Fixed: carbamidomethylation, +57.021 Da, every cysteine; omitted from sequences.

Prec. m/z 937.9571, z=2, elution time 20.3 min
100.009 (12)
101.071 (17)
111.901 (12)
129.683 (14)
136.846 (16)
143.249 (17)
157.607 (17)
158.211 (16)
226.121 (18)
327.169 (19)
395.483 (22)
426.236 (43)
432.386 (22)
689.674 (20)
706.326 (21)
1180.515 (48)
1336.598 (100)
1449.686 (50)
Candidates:
- TPQVIGVMQSQN(deam)SSAGNR - 25%
- TPQVIGVMQSQNSSAGN(deam)R - 20%
- TPQVIGVMQSQ(deam)NSSAGNR - 5%
Neutral mass: 1873.900 Da
Explained peaks, taking the likeliest candidate:
ion	m/z
imm(Q)	101.07
internal PQ	226.12
b3	327.17
b4	426.24
y7	706.33
y11	1180.52
y13	1336.60
y14	1449.69

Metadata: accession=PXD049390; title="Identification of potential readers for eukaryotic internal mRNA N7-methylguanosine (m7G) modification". The specimen is from Homo sapiens. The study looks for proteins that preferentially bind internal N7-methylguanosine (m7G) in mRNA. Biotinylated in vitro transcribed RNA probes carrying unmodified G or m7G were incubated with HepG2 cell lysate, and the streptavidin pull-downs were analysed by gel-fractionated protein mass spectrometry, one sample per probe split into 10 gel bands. Sample details: strain: HepG2; material: cell lysate; extract: biotinylated RNA probe streptavidin pull-down; fraction: gel band 07. The protease used was trypsin. The instrument used was Orbitrap Fusion Lumos.